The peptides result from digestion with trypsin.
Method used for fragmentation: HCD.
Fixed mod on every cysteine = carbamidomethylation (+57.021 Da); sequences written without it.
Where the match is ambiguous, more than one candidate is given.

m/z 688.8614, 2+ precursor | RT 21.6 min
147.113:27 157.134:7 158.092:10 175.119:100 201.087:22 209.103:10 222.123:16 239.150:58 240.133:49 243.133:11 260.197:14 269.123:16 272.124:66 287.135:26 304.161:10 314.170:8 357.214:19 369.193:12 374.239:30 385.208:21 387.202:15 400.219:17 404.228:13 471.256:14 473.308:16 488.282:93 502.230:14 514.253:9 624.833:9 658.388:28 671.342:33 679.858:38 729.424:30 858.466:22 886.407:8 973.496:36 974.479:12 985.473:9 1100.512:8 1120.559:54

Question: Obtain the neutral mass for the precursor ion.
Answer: 1375.708 Da, found by subtracting 1.00728 from the m/z and multiplying the difference by 2.

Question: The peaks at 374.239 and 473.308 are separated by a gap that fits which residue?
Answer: The step is 99.069; valine (V) has residue mass 99.068 and matches it.

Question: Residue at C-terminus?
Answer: Lysine [K].

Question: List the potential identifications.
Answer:
* QKFDEAGQVNLK (confidence 0.99)

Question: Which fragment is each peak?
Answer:
147.113,y1
201.087,int EA
239.150,b2-H2O
240.133,b2-NH3
260.197,y2
357.214,y3-NH3
374.239,y3
387.202,b3-NH3
404.228,b3
473.308,y4
502.230,b4-NH3
624.833,y11++
658.388,y6
679.858,p-H2O++
729.424,y7
858.466,y8
886.407,b8-H2O
973.496,y9
985.473,b9-H2O
1120.559,y10

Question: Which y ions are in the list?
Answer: y1, y2, y3, y4, y6, y7, y8, y9, y10 and y11.

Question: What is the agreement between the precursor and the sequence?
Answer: m/z calculated: 688.8621. Resulting error: -1.0 ppm.

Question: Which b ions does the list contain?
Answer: b3.